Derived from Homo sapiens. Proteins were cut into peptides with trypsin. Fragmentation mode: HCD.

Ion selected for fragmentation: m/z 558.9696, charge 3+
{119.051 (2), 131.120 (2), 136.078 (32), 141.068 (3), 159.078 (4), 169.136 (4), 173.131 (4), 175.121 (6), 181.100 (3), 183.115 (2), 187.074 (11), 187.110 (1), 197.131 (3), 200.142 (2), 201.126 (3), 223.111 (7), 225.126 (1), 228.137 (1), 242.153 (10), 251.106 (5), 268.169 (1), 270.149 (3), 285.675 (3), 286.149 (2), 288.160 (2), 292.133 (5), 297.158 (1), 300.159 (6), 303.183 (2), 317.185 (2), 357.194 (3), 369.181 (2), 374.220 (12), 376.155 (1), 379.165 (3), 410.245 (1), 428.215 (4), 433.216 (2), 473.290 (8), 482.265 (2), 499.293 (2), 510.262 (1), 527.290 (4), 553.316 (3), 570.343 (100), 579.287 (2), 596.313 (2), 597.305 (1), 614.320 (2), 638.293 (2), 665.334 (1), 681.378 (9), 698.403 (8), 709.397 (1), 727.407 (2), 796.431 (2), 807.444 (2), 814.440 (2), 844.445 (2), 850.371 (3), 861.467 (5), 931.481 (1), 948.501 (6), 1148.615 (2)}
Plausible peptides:
#1 GELQVSLSYQPVAQR - 99%
Calculated monoisotopic mass: 1673.8737 Da | Source protein: Synaptotagmin-11 (SYT11, Q9BT88) | Residues: 293-307 | Organism: Homo sapiens | Residues the ladder does not order: G1-E2
Peak identities: 136.078 immonium Y, 159.078 a2, 169.136 internal PV-CO, 173.131 internal SL-CO, 175.121 y1, 183.115 internal SL-H2O, 187.074 b2, 187.110 internal VS, 197.131 internal PV, 200.142 internal QV-CO, 201.126 internal SL, 223.111 internal SY-CO, 228.137 internal QV, 242.153 internal LQ, 251.106 internal SY, 268.169 internal PVA, 270.149 internal SLS-H2O, 285.675 y5++, 288.160 internal SLS, 292.133 internal YQ, 300.159 b3, 303.183 y2, 357.194 y3-NH3, 374.220 y3, 379.165 internal SYQ, 428.215 b4, 473.290 y4, 499.293 a5, 510.262 b5-NH3, 527.290 b5, 553.316 y5-NH3, 570.343 y5, 596.313 b6-H2O, 614.320 b6, 681.378 y6-NH3, 698.403 y6, 709.397 b7-H2O, 727.407 b7, 796.431 b8-H2O, 814.440 b8, 844.445 y7-NH3, 861.467 y7, 931.481 y8-NH3, 948.501 y8, 1148.615 y10